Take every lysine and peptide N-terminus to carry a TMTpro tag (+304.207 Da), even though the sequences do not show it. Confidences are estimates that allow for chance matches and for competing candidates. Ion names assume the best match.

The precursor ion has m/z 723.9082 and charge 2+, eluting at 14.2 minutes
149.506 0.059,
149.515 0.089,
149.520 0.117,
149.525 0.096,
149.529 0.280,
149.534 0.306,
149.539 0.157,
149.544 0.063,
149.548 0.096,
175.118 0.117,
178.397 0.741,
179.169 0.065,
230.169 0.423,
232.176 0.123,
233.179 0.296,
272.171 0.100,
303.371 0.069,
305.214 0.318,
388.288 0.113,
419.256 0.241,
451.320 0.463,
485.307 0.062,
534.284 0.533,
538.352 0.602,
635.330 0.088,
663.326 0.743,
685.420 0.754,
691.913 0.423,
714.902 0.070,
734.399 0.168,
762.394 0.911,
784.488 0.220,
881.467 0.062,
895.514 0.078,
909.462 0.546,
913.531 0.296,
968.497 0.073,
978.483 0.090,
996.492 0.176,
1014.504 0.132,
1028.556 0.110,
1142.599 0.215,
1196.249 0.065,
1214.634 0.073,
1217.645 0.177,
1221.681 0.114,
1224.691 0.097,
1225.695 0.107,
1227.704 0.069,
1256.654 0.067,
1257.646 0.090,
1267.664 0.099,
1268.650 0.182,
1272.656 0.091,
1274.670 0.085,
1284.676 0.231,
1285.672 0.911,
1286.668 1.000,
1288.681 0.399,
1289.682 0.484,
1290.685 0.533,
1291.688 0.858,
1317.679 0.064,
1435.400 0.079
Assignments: 305.21: whole tag, 419.26: b1, 451.32: y1, 534.28: b2, 538.35: y2, 635.33: a3, 663.33: b3, 685.42: y3, 714.90: p-H2O 2+, 734.40: a4, 762.39: b4, 784.49: y4, 881.47: a5, 895.51: y5-H2O, 909.46: b5, 913.53: y5, 968.50: a6, 978.48: b6-H2O, 996.49: b6, 1028.56: y6
Top hit: NDEVFSK 99%
Molecular formula: C52[13C]14H105N11[15N]4O20
Calculated monoisotopic mass: 1445.8011 Da
Explained intensity: 40%
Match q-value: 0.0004
Organism: Saccharomyces cerevisiae

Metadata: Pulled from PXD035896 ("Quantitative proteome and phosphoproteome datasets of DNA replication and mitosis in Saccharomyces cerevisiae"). Origin (species): Saccharomyces cerevisiae. Experimental condition: strain: W303; material: cells; genotype: wild type; medium: YEPD (yeast extract, peptone, glucose); method: TMT isobaric labelling. The peptides result from digestion with trypsin. Dissociation method: HCD.